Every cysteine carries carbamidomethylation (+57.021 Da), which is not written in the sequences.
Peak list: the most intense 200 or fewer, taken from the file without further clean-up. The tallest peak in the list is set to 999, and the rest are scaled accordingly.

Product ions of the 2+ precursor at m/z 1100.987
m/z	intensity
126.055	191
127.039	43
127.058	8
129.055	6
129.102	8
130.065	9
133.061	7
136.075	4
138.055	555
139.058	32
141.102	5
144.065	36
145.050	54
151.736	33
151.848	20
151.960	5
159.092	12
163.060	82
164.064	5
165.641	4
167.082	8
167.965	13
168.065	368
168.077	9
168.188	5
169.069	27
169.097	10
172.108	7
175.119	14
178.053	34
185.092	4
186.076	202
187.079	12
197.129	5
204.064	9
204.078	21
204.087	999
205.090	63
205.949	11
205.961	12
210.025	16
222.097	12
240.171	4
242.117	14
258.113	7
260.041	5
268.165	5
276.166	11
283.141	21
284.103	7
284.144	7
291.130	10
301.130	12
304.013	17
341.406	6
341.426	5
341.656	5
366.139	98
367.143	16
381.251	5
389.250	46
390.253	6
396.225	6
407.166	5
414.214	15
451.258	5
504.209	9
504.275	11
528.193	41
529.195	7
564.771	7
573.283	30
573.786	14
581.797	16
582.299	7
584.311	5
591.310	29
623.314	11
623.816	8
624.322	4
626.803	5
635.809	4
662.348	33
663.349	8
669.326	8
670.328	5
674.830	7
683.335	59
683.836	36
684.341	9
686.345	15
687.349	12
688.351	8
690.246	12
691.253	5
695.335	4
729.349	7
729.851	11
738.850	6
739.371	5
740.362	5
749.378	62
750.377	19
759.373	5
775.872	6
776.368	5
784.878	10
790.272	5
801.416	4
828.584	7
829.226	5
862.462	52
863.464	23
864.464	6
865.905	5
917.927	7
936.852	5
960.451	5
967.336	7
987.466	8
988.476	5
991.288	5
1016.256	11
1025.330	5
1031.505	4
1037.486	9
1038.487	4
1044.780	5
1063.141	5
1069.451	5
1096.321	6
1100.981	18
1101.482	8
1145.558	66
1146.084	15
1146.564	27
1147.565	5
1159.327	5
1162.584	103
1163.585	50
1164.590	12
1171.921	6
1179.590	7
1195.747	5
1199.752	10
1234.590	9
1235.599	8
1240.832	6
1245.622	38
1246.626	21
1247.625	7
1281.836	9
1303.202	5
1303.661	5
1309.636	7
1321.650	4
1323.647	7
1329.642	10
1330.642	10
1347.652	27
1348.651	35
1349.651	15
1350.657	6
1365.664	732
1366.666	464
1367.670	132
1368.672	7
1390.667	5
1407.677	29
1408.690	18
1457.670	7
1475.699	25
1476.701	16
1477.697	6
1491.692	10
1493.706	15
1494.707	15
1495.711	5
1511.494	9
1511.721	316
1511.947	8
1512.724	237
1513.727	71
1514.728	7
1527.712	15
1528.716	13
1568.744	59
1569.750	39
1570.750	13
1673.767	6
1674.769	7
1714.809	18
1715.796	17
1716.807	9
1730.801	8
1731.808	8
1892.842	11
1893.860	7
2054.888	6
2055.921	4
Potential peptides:
#1 WN[Glycan:HexNAc2Hex3Fuc1]LSASDITR (confidence 90%)
Modifications: an N-glycan of composition HexNAc2Hex3Fuc1 on N2
Intensity explained: 75%
Taxon: Homo sapiens
Observed mass: 2199.959 Da
Annotation: 204.087 is ox HexNAc, 1365.664 is Y1, 138.055 is ox HexNAc fragment, 1366.666 is Y1 iso1, 168.065 is ox HexNAc-2H2O, 1511.721 is Y1+Fuc, 1512.724 is Y1+Fuc iso1, 186.076 is ox HexNAc-H2O, 1367.670 is Y1 iso2, 1162.584 is Y0, 366.139 is ox HexHexNAc, 1513.727 is Y1+Fuc iso2, 205.090 is ox HexNAc iso1, 749.378 is y7, 1568.744 is Y2, 683.335 is Y1^2, 862.462 is y8, 1163.585 is Y0 iso1, 389.250 is y3, 528.193 is ox Hex2HexNAc, 1569.750 is Y2 iso1, 144.065 is ox HexNAc fragment, 683.836 is Y1^2 iso1, 662.348 is y6, 139.058 is ox HexNAc fragment iso1, 591.310 is y5, 169.069 is ox HexNAc-2H2O iso1, 863.464 is y8 iso1, 750.377 is y7 iso1, 1100.981 is precursor^2, 1714.809 is Y2+Fuc, 581.797 is Y0^2, 367.143 is ox HexHexNAc iso1, 414.214 is b3, 175.119 is y1, 1570.750 is Y2 iso2, 159.092 is Imm-W, 1164.590 is Y0 iso2, 187.079 is ox HexNAc-H2O iso1, 301.130 is b2, 1892.842 is Y4, 504.275 is y4, 276.166 is y2, 784.878 is Y2^2, 684.341 is Y1^2 iso2, 1101.482 is precursor^2 iso1, 663.349 is y6 iso1, 1893.860 is Y4 iso1, 529.195 is ox Hex2HexNAc iso1, 1368.672 is Y1 iso3, 582.299 is Y0^2 iso1, 1514.728 is Y1+Fuc iso3, 390.253 is y3 iso1, 864.464 is y8 iso2

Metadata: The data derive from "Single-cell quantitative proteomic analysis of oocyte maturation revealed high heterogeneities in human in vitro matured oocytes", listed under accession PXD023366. Organism: Homo sapiens. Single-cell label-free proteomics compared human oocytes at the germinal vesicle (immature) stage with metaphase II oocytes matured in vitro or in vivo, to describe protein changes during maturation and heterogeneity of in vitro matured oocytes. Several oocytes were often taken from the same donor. Experimental condition: material: oocyte (single cell); time: metaphase II; treatment: in vivo maturation. Enzymatic digestion was performed using trypsin. Instrument = Q Exactive HF; fragmentation = HCD.